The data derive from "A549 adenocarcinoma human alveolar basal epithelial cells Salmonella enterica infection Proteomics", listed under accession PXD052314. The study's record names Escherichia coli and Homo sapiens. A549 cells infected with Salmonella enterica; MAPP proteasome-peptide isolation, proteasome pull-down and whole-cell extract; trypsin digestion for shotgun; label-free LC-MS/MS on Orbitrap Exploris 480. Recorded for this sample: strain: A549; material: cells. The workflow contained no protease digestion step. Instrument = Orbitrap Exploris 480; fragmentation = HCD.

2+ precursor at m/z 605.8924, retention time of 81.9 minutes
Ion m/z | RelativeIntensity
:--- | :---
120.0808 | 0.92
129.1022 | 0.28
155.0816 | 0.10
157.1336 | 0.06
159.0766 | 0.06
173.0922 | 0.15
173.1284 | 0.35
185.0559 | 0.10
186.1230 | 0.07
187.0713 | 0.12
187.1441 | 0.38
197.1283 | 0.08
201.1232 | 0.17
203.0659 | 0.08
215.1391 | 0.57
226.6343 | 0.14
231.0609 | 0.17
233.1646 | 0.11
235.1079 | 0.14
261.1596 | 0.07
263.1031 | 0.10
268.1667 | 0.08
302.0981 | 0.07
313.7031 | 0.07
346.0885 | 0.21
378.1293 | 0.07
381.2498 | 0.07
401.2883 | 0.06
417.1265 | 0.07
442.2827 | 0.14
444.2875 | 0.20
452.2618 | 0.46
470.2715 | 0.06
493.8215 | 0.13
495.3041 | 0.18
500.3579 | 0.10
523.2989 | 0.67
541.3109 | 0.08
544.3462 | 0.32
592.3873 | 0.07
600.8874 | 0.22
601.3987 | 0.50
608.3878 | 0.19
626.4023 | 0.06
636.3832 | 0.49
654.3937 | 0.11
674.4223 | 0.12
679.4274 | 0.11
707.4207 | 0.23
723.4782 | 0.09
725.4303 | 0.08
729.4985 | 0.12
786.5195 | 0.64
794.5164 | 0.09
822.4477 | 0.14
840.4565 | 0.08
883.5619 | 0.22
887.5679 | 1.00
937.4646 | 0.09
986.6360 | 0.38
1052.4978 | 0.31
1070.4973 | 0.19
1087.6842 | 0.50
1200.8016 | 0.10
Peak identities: 729.4985 -> y7; 786.5195 -> y8 +G; 883.5619 -> y9 +P; 442.2827 -> y9++; 215.1391 -> b2 +TL; 197.1283 -> b2-H2O; 187.1441 -> a2
Shortlist: {"TLLPGLLKTIAA": "high, 90%"}
Modifications: none; Formula: C57H103N13O15; Calculated mass: 1209.7697 Da; Precursor error: +0.5 ppm; Intensity explained: 16%; Cleavages seen: 4 of 11; Species: Homo sapiens; Residues the ladder does not order: T1-L2, L6-A12
Probable second peptide in the scan: EALRALADDDFLTVTGKTVRLL, 4+, precursor 605.09. Ions: 401.2883 -> y3; 470.2715 -> b4; 500.3579 -> y4; 541.3109 -> b5; 654.3937 -> b6; 725.4303 -> b7; 840.4565 -> b8; 887.5679 -> y8; 986.6360 -> y9; 1087.6842 -> y10